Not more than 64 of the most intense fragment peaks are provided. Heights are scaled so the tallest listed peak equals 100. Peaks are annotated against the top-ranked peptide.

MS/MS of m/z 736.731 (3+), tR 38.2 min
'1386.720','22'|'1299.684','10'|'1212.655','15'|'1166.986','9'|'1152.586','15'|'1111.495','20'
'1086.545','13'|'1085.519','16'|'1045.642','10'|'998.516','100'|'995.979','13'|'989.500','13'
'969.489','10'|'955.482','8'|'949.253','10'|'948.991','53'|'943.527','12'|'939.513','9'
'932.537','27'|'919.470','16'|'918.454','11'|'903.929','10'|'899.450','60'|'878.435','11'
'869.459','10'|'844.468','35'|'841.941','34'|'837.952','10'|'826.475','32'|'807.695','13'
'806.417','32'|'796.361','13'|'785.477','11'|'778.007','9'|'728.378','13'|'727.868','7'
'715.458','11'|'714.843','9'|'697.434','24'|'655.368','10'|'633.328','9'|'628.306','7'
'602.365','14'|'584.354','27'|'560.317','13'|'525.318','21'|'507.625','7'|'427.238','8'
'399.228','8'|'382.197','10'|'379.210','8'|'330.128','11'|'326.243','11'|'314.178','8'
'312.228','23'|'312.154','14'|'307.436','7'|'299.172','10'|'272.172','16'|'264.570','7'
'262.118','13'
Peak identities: none made
Best candidate: no confident match

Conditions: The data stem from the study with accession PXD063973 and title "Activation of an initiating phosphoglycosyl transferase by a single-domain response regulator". The biological source of the sample is Myxococcus xanthus DK 1622. Sample conditions: strain: DK1622 background; material: cells. The proteins had been digested by trypsin. The fragmentation method was HCD, and the measurements were made on Orbitrap Exploris 480.